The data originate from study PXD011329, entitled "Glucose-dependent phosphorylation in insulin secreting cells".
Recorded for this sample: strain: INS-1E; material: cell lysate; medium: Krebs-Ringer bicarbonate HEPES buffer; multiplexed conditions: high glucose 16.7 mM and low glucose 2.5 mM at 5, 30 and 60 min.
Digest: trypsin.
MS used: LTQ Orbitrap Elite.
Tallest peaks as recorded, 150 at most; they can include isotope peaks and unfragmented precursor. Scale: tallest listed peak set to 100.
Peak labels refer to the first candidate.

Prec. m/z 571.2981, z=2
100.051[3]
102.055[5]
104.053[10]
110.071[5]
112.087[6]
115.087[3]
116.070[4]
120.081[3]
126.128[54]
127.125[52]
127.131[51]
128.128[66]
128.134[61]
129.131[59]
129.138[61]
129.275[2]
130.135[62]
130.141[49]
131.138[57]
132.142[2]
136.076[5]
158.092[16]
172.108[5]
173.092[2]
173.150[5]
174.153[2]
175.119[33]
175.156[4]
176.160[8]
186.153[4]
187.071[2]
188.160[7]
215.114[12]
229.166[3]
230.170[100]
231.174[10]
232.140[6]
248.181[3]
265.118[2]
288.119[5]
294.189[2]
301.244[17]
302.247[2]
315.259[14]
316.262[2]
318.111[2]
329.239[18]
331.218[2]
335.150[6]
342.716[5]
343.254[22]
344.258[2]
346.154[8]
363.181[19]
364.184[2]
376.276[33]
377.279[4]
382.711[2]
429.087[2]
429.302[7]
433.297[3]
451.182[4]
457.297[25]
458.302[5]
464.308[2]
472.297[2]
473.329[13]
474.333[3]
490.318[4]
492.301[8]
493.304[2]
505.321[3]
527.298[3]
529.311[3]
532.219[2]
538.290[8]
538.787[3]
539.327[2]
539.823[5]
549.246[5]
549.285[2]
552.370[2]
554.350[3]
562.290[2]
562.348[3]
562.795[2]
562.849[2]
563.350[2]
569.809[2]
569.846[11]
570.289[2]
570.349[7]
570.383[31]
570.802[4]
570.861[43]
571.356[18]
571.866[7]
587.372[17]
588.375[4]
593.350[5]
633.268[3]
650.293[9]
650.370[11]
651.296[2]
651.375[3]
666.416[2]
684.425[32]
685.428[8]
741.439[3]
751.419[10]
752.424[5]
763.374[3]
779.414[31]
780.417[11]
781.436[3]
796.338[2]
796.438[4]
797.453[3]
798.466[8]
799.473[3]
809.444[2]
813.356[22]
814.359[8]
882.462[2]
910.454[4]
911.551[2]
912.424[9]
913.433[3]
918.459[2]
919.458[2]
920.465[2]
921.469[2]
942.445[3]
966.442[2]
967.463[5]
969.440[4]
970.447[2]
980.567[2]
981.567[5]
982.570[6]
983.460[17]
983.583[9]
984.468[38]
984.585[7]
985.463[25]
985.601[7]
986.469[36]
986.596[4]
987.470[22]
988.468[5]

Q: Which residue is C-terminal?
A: That is arginine (R).

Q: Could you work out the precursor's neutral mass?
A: Subtract 1.00728 from the m/z and multiply the result by 2: 1140.582 Da.

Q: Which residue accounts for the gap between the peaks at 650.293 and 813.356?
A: The gap is 163.063, which matches tyrosine (Y), residue mass 163.063.

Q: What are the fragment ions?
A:
mz,ion
102.055,immonium E
104.053,immonium M
112.087,immonium R-NH3
126.128,reporter ion
127.125,reporter ion
127.131,reporter ion
128.128,reporter ion
128.134,reporter ion
129.131,reporter ion
129.138,reporter ion
130.135,reporter ion
130.141,reporter ion
131.138,reporter ion
132.142,reporter ion M+1
136.076,immonium Y
158.092,y1-NH3
175.119,y1
215.114,y2-NH3
230.170,whole tag
231.174,whole tag M+1
232.140,y2
288.119,int. TGE
301.244,a1
302.247,a1 M+1
318.111,int. GEM
329.239,b1
346.154,y3-NH3
363.181,y3
364.184,y3 M+1
451.182,int. YTGE
464.308,a2
492.301,b2
493.304,b2 M+1
532.219,y5-NH3
549.246,y5
562.290,precursor-H2O^2+
562.795,precursor-H2O^2+ M+1
593.350,b3
633.268,y6-NH3
650.293,y6
650.370,b4
651.296,y6 M+1
651.375,b4 M+1
751.419,a5
752.424,a5 M+1
779.414,b5
780.417,b5 M+1
813.356,y7
814.359,y7 M+1
882.462,a6
910.454,b6

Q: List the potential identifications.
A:
- [+229.1629]-VYTGEMGR - 99%

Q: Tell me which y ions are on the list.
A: y1, y2, y3, y5, y6 and y7.

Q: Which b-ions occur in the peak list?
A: b1, b2, b3, b4, b5 and b6.

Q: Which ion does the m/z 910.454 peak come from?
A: The ion at m/z 910.454 is b6, corresponding to the first 6 residues (VYTGEM), charge 1+.

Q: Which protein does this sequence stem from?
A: NADPH--cytochrome P450 reductase (Por, P00388), residues 258 to 265.